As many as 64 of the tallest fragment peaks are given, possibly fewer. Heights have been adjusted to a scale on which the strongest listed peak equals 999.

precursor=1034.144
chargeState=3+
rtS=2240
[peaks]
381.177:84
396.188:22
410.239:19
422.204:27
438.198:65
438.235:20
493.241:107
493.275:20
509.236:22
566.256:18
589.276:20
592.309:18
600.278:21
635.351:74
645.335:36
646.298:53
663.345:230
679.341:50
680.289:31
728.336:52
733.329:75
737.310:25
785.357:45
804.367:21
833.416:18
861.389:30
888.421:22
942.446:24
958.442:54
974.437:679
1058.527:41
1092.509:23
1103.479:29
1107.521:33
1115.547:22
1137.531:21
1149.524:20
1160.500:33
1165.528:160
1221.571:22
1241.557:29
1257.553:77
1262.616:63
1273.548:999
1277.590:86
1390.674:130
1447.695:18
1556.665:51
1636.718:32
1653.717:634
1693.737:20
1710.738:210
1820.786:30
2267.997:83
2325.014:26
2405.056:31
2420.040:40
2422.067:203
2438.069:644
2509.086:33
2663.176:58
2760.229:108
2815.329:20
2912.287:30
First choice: GLP(+15.99)GPPGAP(+15.99)GPQGFQGPPGEP(+15.99)GEP(+15.99)GASGP(+15.99)M(+15.99)GPR
Reliability: leaning
Observed mass: 3099.410 Da
Fragment annotation:
1273.548: y13
974.437: y10
2438.069: y25
1653.717: y17
663.345: b8
1710.738: y18
1390.674: b15
2760.229: y29
493.241: internal P(+15.99)GPPGA
381.177: internal PPGE
2267.997: y23
733.329: y7
635.351: a8
1262.616: b14
2663.176: y28
646.298: y6
1556.665: y16
1058.527: b12
2420.040: y25-18
645.335: b8-18
2509.086: y26
1160.500: y12
1820.786: y19-18
861.389: y9
2912.287: y31-18
1103.479: y11
422.204: internal P(+15.99)GPPG
2325.014: y24
1115.547: b13
396.188: internal P(+15.99)GPQ
804.367: y8
600.278: internal P(+15.99)GPQGF
438.235: b5
589.276: y5
410.239: a5
592.309: b7
833.416: b10
1447.695: b16

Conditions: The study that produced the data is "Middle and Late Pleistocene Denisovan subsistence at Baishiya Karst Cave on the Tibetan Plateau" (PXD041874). Sample conditions: material: bone; setting: modern reference specimen. Protease: trypsin. Tandem mass spectra were obtained on Orbitrap Exploris 480.